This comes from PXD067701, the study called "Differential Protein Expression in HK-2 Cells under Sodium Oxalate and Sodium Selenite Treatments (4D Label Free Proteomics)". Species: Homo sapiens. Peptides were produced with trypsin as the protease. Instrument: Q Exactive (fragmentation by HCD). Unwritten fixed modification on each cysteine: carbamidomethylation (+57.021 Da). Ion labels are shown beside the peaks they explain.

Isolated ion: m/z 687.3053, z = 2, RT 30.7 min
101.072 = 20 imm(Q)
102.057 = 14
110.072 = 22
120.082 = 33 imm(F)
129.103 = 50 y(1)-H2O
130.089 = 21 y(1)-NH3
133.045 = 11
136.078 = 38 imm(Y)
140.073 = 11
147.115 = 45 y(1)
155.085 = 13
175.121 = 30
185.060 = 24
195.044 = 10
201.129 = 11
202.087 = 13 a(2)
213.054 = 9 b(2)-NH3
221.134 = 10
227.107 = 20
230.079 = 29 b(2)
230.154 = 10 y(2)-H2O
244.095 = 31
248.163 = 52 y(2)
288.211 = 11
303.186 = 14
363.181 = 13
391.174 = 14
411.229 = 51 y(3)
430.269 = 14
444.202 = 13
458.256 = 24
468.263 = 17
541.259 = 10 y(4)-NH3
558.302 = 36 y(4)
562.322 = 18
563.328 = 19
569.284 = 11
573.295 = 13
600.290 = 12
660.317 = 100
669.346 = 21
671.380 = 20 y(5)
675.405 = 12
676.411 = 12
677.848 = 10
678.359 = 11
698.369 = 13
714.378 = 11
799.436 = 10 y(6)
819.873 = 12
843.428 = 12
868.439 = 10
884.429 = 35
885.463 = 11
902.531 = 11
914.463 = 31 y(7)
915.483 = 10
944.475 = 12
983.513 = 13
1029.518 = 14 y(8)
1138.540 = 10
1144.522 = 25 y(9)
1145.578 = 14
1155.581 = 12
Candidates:
  DNDDDQLFYTK (prob. 99%)
Modified residues: none; Formula: C59H84N14O24; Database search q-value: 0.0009; Protein: Procollagen-lysine,2-oxoglutarate 5-dioxygenase 2 (PLOD2, O00469); Observed mass: 1372.596 Da; Termini: one end was not made by the enzyme